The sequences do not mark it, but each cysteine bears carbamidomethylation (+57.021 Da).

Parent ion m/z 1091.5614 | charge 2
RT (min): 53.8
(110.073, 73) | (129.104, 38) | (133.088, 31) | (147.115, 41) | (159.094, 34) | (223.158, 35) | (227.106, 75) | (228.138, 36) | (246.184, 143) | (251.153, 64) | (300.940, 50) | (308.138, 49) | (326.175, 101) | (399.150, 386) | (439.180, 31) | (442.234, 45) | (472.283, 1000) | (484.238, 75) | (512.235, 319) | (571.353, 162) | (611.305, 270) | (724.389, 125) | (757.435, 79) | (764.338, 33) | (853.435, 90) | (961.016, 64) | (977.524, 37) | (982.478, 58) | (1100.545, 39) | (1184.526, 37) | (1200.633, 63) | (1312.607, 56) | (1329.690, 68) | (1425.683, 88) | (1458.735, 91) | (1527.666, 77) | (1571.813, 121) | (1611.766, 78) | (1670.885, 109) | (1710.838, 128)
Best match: TCHIVLEESDQLWVPEVK (confidence 99%)
Modifications: only the fixed ones
Formula: C97H152N24O31S
Monoisotopic mass: 2181.0776 Da
Explained intensity: 90%
Organism: Carnobacterium divergens
Order not fixed by the main ion series: T1-C2, S9-Q11, P15-E16
Peak identities: 110.07 imm H | 129.10 y1-H2O | 147.12 y1 | 159.09 imm W | 223.16 int(HI-CO) | 227.11 int(PE) | 246.18 y2 | 251.15 int(HI) | 326.18 int(VPE) | 399.15 b3 | 472.28 y4 | 484.24 a4 | 512.24 b4 | 571.35 y5 | 611.31 b5 | 724.39 b6 | 757.44 y6 | 853.44 b7 | 961.02 y16++ | 982.48 b8 | 1200.63 y10 | 1312.61 b11 | 1329.69 y11 | 1425.68 b12 | 1458.74 y12 | 1571.81 y13 | 1611.77 b13 | 1670.89 y14 | 1710.84 b14

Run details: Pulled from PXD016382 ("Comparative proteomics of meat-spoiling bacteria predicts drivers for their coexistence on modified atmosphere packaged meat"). Sample conditions: material: bacterial cells; medium: meat simulation medium; time: exponential growth phase. The proteins underwent trypsin digestion. Acquired on Q Exactive HF-X with HCD.